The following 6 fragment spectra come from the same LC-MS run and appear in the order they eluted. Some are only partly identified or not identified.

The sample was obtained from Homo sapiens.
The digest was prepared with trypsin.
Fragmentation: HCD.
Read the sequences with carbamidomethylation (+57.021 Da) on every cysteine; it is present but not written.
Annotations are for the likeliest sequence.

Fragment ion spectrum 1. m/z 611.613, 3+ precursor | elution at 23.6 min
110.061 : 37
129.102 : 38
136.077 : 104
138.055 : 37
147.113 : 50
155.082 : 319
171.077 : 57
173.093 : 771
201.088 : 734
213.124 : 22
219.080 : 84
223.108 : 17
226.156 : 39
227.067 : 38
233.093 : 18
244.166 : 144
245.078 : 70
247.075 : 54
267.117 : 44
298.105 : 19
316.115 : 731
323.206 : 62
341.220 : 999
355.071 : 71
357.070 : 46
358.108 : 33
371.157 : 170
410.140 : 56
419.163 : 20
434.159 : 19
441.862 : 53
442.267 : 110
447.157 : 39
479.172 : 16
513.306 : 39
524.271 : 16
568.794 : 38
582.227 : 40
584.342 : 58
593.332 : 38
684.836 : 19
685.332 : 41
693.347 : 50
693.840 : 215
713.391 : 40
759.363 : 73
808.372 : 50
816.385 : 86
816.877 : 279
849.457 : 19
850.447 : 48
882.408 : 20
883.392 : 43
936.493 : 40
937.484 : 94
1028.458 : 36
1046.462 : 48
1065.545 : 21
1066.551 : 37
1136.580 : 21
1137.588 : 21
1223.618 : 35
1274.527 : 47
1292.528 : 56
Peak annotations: y1 +K at 147.113, y2 +P at 244.166, y3 +P at 341.220, y4 +T at 442.267, y5 +A at 513.306, y6 +A at 584.342, y7 +Q[+0.9840] at 713.391, y8 +H at 850.447, y9 +S at 937.484, y10 +Q at 1065.545, y11 +A at 1136.580, y11++ at 568.794, y12 +S at 1223.618, y13++ +Y at 693.840, y14++ +M at 759.363, y15++ +D at 816.877, b2 +AE at 201.088, b3 +D at 316.115, b4 +M at 447.157, y1-H2O at 129.102, y2-H2O at 226.156, y4-NH3++ at 213.124, y10-H2O++ at 524.271, y13-H2O++ at 684.836, y13-NH3++ at 685.332, y15-NH3++ at 808.372, b3-H2O at 298.105, a2 at 173.093, a4 at 419.163, internal-DM-CO at 219.080, internal-ED-H2O at 227.067, internal-ED at 245.078, internal-DM at 247.075, internal-DMY at 410.140, immonium Y at 136.077, y11 13C at 1137.588
Best candidate: AEDMYSAQSHQ[+0.9840]AATPPK
P(correct): 0.98
Source protein: G-protein coupled receptor family C group 5 member C (GPRC5C, Q9NQ84) | Neutral mass: 1831.817 Da | Order not shown by the fragments: A1-E2

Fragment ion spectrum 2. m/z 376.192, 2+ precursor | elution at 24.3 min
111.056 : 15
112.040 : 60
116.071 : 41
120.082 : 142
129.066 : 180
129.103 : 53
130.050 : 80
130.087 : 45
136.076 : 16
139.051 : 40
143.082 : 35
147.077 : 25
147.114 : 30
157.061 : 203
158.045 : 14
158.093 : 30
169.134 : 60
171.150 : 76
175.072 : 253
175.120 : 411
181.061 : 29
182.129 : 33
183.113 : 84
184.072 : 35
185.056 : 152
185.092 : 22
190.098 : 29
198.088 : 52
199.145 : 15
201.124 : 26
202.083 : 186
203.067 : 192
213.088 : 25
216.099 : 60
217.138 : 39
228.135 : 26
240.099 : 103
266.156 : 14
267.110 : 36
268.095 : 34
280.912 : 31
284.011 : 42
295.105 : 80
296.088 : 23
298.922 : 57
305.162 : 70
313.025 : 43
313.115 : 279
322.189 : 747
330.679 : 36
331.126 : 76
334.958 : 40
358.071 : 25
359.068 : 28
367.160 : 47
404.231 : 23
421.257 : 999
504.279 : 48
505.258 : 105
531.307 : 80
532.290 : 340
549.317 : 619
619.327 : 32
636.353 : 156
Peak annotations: y1 +R at 175.120, y2 +F at 322.189, y3 +V at 421.257, y4 +Q at 549.317, y5 +S at 636.353, b2 +N[+0.9840]S at 203.067, b3 +Q at 331.126, y1-NH3 at 158.093, y2-NH3 at 305.162, y3-NH3 at 404.231, y4-H2O at 531.307, y4-NH3 at 532.290, y5-NH3 at 619.327, b2-H2O at 185.056, b3-H2O at 313.115, a2 at 175.072, internal-SQ-H2O at 198.088, internal-SQ at 216.099, internal-QV at 228.135, immonium F at 120.082
Best candidate: N[+0.9840]SQVFR
P(correct): 0.99
Source protein: G-protein coupled receptor family C group 5 member C (GPRC5C, Q9NQ84) | Neutral mass: 750.369 Da | Order not shown by the fragments: none

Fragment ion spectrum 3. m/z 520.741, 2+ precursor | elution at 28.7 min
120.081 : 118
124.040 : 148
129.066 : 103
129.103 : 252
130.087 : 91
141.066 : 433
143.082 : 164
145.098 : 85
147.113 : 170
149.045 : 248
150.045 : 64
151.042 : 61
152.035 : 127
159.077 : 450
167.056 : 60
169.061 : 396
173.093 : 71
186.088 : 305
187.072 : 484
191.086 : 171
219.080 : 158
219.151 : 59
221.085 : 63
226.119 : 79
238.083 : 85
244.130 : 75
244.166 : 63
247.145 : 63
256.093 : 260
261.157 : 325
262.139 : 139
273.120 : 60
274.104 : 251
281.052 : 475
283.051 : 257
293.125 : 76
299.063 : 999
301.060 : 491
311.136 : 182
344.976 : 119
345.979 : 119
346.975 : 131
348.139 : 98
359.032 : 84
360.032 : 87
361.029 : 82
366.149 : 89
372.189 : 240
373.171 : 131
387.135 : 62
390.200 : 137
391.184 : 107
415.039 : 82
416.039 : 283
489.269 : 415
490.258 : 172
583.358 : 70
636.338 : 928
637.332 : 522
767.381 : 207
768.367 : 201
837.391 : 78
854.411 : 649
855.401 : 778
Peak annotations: y1 +K at 147.113, y2 +N at 261.157, y3 +E at 390.200, y4 +V at 489.269, y5 +F at 636.338, y6 +M at 767.381, y7 +S at 854.411, b2 +GQ[+0.9840] at 187.072, b3 +S at 274.104, y1-H2O at 129.103, y1-NH3 at 130.087, y2-NH3 at 244.130, y3-H2O at 372.189, y3-NH3 at 373.171, y7-NH3 at 837.391, b2-H2O at 169.061, b3-H2O at 256.093, b4-H2O at 387.135, a2 at 159.077, internal-SMF-H2O at 348.139, internal-SMF at 366.149, immonium F at 120.081
Best candidate: GQ[+0.9840]SMFVENK
P(correct): 0.99
Source protein: G-protein coupled receptor family C group 5 member C (GPRC5C, Q9NQ84) | Neutral mass: 1039.467 Da | Order not shown by the fragments: G1-Q2

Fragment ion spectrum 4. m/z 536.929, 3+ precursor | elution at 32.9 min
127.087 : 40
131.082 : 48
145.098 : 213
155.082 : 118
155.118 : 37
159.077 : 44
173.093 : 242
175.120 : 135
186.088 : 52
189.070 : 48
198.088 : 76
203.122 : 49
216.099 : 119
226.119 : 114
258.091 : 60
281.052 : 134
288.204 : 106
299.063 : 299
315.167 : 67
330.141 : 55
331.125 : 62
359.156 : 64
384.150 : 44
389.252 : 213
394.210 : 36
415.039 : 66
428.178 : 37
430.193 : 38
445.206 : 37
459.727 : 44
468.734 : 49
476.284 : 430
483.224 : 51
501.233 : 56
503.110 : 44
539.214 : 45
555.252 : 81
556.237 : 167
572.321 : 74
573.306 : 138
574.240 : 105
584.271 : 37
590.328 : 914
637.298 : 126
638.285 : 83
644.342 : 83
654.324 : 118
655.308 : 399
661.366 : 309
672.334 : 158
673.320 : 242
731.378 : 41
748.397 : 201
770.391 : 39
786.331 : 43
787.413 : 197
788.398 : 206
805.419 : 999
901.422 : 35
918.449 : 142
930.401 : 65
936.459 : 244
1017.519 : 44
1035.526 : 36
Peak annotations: y1 +R at 175.120, y2 +L at 288.204, y3 +T at 389.252, y4 +S at 476.284, y5 +N at 590.328, y6 +A at 661.366, y7 +S at 748.397, y8 +G at 805.419, y9 +M at 936.459, y9++ at 468.734, y10 +V at 1035.526, b2 +AT at 173.093, b4 +AN[+0.9840] at 359.156, b7 +SQV at 673.320, y5-H2O at 572.321, y5-NH3 at 573.306, y6-NH3 at 644.342, y7-NH3 at 731.378, y8-H2O at 787.413, y8-NH3 at 788.398, y8-H2O++ at 394.210, y9-H2O at 918.449, y9-H2O++ at 459.727, y10-H2O at 1017.519, b2-H2O at 155.082, b3-H2O at 226.119, b5-H2O at 428.178, b6-H2O at 556.237, b7-H2O at 655.308, b10-H2O at 930.401, a2 at 145.098, internal-SA-CO at 131.082, internal-SA at 159.077, internal-AN at 186.088, internal-MG at 189.070, internal-SQ-H2O at 198.088, internal-SQ at 216.099, internal-SQV at 315.167, internal-GSAN at 330.141, internal-N[+0.9840]SQ at 331.125, internal-N[+0.9840]SQV at 430.193
Best candidate: ATAN[+0.9840]SQVMGSANSTLR
P(correct): 0.65
Other possibilities: ATANSQ[+0.9840]VMGSANSTLR [0.20]; ATANSQVMGSANSTLR with an M+1 precursor [0.15]
Source protein: G-protein coupled receptor family C group 5 member C (GPRC5C, Q9NQ84) | Neutral mass: 1607.765 Da

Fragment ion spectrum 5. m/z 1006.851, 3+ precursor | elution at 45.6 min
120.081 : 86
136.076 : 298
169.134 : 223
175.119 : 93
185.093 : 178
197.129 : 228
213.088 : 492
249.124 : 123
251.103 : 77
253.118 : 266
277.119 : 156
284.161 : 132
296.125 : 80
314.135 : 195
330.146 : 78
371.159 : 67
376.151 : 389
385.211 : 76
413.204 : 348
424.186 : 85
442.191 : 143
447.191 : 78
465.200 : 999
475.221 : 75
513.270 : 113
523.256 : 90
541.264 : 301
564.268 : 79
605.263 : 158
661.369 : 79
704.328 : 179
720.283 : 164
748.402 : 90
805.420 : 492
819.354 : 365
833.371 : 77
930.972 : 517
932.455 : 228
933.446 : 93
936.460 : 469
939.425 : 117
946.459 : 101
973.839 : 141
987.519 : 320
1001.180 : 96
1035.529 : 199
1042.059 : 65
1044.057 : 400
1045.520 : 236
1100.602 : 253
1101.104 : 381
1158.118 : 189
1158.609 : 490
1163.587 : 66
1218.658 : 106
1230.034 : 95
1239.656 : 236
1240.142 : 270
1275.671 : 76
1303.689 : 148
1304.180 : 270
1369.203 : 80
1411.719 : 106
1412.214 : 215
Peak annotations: y1 +R at 175.119, y6 at 661.369, y7 +S at 748.402, y8 +G at 805.420, y9 +M at 936.460, y10 +V at 1035.529, y11 +Q at 1163.587, y18++ at 930.972, y19++ +L at 987.519, y20++ +I at 1044.057, y21++ +I at 1100.602, y22++ +D at 1158.118, y23++ +Y at 1239.656, y25++ +GA at 1303.689, y27++ +SE at 1411.719, b2 +VP at 197.129, b3 +S at 284.161, b4 +E at 413.204, b6 +GA at 541.264, b7 +Y at 704.328, b8 +D at 819.354, b10 +II at 1045.520, b11 +L at 1158.609, b20++ at 1042.059, b6-H2O at 523.256, a2 at 169.134, a4 at 385.211, a6 at 513.270, parent-NH3+++ at 1001.180, internal-PS at 185.093, internal-PSE-H2O at 296.125, internal-PSE at 314.135, internal-PSEG at 371.159, internal-PSEGAY at 605.263, immonium Y at 136.076, y21++ 13C at 1101.104, y25++ 13C at 1304.180, y27++ 13C at 1412.214
Best candidate: VPSEGAYDIILPRATANSQVMGSANSTLR
P(correct): 0.95
Source protein: G-protein coupled receptor family C group 5 member C (GPRC5C, Q9NQ84) | Neutral mass: 3017.531 Da | Order not shown by the fragments: V1-P2, G5-A6, P12-S18, A24-L28

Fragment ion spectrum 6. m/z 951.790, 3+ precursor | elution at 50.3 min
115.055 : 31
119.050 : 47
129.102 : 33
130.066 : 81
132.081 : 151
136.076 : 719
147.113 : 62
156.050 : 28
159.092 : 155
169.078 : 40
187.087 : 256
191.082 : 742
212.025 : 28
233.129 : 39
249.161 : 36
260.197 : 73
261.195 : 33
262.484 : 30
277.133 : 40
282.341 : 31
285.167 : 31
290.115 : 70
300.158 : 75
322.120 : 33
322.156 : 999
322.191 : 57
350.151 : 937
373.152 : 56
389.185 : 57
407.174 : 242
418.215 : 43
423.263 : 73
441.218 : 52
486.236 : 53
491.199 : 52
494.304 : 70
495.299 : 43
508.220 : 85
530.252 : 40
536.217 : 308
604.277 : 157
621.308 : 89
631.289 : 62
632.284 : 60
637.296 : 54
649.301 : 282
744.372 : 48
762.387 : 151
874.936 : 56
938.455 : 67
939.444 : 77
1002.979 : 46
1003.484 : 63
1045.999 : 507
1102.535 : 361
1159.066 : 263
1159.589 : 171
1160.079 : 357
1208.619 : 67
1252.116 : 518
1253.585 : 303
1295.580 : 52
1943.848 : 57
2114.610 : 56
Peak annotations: y1 +K at 147.113, y2 +L at 260.197, y3 +Y at 423.263, y4 +A at 494.304, y15++ at 938.455, y17++ +SQ at 1045.999, y18++ +I at 1102.535, y21++ +GEI at 1252.116, b2 +YW at 350.151, b3 +G at 407.174, b4 +E at 536.217, b5 +I at 649.301, b6 +I at 762.387, y1-H2O at 129.102, b5-H2O at 631.289, b6-H2O at 744.372, a2 at 322.156, a4 at 508.220, a5 at 621.308, internal-GEI at 300.158, internal-WGE at 373.152, internal-WGEI at 486.236, immonium Y at 136.076, immonium W at 159.092
Best candidate: YWGEIISQQYNFDRDNTEVAYLK with an M+1 precursor
P(correct): 0.90
Source protein: Insulin-degrading enzyme (IDE, P14735) | Neutral mass: 2852.348 Da (M+1 peak) | Order not shown by the fragments: Y1-W2, S7-Q8, Q9-V19